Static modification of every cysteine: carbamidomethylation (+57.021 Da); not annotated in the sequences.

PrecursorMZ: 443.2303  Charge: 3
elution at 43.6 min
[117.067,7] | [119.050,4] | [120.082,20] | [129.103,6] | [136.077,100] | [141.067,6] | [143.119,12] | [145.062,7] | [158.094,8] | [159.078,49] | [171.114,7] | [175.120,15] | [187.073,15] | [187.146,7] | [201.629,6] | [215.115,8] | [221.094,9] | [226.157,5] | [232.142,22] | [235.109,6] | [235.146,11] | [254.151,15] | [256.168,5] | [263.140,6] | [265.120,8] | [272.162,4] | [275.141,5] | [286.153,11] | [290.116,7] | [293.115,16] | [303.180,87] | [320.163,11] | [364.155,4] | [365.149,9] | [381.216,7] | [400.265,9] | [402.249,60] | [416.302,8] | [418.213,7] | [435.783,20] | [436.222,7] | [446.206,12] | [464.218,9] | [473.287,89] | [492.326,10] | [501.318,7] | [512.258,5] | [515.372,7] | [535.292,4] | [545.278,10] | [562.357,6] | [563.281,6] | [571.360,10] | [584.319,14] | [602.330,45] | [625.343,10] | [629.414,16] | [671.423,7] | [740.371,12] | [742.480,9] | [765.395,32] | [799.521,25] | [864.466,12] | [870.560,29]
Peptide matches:
  GSYGVVYEAVAGR - 0.99
Chemical formula: C59H90N16O19
Theoretical neutral mass: 1326.6568 Da
Precursor mass error: +9.2 ppm
Species: Homo sapiens
Annotated peaks: 117.067 a(2) | 136.077 immonium Y | 143.119 internal AV-CO | 145.062 b(2) | 158.094 y(1)-NH3 | 171.114 internal AV | 175.120 y(1) | 201.629 y(4)^2 | 215.115 y(2)-NH3 | 221.094 internal YG | 232.142 y(2) | 235.146 internal VY-CO | 256.168 internal GVV | 263.140 internal VY | 265.120 internal YE-CO | 286.153 y(3)-NH3 | 290.116 b(3)-H2O | 293.115 internal YE | 303.180 y(3) | 320.163 internal YGV | 364.155 internal YEA | 365.149 b(4) | 402.249 y(4) | 436.222 a(5) | 446.206 b(5)-H2O | 464.218 b(5) | 473.287 y(5) | 535.292 a(6) | 545.278 b(6)-H2O | 563.281 b(6) | 584.319 y(6)-H2O | 602.330 y(6) | 765.395 y(7) | 864.466 y(8)

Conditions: The sample derives from Homo sapiens. The protease here was trypsin. Ion dissociation was performed by HCD.